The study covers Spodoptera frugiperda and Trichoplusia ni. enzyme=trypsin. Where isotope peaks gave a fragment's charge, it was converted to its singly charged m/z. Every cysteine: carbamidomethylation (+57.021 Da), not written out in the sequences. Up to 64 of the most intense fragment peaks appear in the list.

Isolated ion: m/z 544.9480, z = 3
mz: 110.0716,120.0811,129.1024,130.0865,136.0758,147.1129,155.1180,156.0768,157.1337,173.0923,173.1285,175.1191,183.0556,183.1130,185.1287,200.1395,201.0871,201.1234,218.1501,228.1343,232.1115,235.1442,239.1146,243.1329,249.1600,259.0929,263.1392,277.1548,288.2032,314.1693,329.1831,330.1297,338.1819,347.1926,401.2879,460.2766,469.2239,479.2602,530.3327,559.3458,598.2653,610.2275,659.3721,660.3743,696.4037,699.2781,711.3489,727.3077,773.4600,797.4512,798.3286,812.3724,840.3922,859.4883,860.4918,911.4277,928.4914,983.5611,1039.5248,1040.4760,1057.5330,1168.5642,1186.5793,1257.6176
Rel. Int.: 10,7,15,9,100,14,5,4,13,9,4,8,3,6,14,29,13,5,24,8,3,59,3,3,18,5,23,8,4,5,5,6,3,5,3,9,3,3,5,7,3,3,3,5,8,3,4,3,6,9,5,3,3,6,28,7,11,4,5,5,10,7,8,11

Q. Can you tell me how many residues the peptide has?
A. Peptide length = 14 residues.

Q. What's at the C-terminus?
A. Lysine, symbol K.

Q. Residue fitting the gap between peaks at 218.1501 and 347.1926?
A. The gap equals 129.0425 and corresponds to glutamate (E), which has a residue mass of 129.0426.

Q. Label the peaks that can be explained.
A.
y1 +K	147.11
y2 +A	218.15
y3 +E	347.19
y4 +L	460.28
y5 +V	559.35
y6 +H	696.40
y7 +T	797.45
y8 +M	928.49
y9 +E	1057.53
y10 +E	1186.58
y11 +A	1257.62
b2 +VY	263.14
y1-H2O	129.10
y1-NH3	130.09
y2-H2O	200.14
y2-NH3	201.12
y3-H2O	329.18
y9-H2O	1039.52
y10-H2O	1168.56
a2	235.14
internal-LA-CO	157.13
internal-AE-CO	173.09
internal-LA	185.13
internal-AE	201.09
internal-TH	239.11
internal-LE	243.13
internal-YL-CO	249.16
internal-EE	259.09
internal-YL	277.15
internal-LAE	314.17
internal-AEE	330.13
internal-THV	338.18
internal-MTHV	469.22
internal-HVLE	479.26
immonium H	110.07
immonium Y	136.08

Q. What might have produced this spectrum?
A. VYLAEEMTHVLEAK
Certainty: firm, 99%

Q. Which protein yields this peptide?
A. LanC-like protein 2 (LOC118267121, A0A2H1W9F7, Spodoptera frugiperda), residues 388 to 401.

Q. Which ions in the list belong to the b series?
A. b2.